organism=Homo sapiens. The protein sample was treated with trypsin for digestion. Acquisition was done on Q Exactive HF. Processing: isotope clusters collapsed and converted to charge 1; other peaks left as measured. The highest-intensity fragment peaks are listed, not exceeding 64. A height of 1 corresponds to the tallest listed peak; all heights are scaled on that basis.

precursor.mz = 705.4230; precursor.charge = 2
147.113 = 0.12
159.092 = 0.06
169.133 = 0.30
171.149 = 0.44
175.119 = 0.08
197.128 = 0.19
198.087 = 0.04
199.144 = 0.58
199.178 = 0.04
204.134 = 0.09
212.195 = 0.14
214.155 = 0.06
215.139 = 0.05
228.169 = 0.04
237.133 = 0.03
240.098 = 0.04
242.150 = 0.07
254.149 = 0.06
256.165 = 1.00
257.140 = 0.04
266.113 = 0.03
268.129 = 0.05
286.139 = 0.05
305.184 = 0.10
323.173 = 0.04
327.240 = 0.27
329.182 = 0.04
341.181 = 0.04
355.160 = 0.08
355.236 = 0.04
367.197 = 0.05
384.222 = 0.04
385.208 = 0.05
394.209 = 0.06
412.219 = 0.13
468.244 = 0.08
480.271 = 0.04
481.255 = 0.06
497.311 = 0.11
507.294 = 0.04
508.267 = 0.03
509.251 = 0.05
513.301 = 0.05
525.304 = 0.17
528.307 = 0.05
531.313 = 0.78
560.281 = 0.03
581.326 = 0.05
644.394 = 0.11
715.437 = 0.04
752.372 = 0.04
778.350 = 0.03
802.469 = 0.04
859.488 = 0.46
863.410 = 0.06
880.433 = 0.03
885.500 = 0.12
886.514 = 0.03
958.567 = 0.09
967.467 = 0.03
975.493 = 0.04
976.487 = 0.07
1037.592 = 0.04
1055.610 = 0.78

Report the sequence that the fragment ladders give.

Precursor record: m/z 705.4230 | charge 2+ | neutral mass 1408.831 Da.

Starting from water plus a proton (19.018), the y series reads from the C-terminus:
y1 147.113: +128.095 = K
y? 531.313: +384.200 = an unread stretch
y? 644.394: +113.081 = L/I
y? 715.437: +71.043 = A
y? 802.469: +87.032 = S
y? 859.488: +57.019 = G
y? 958.567: +99.079 = V
y? 1055.610: +97.043 = P
Remainder from the last y ion to MH+: 354.23 = an unread stretch

For the b series, read from the N-terminus and start from a proton (1.007):
b2 199.144: +198.137 = a gap consistent with V + V
b3 256.165: +57.021 = G
b4 355.236: +99.071 = V

Putting the steps together: [gap 198.137]GVPVGSAL[gap 384.200]K. This is not a full sequence. L is written for L/I.

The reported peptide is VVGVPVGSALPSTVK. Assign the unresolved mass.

198.137 Da is VV, whose residues add up to 198.137.
384.200 Da is PSTV, whose residues add up to 384.201.
Total: 1408.829 Da calculated, 1408.831 Da from the precursor.

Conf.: 99%
Explained peaks:
147.113: y1
169.133: int. VP-CO
171.149: a2
197.128: int. VP
199.144: b2
228.169: a3
254.149: int. GVP
256.165: b3
268.129: int. PST-H2O
286.139: int. PST
327.240: a4
329.182: int. GSAL
341.181: int. PVGS
355.236: b4
385.208: int. PSTV
412.219: int. PVGSA
513.301: y5-H2O
525.304: int. PVGSAL
528.307: y11++
531.313: y5
644.394: y6
715.437: y7
802.469: y8
859.488: y9
958.567: y10
1037.592: y11-H2O
1055.610: y11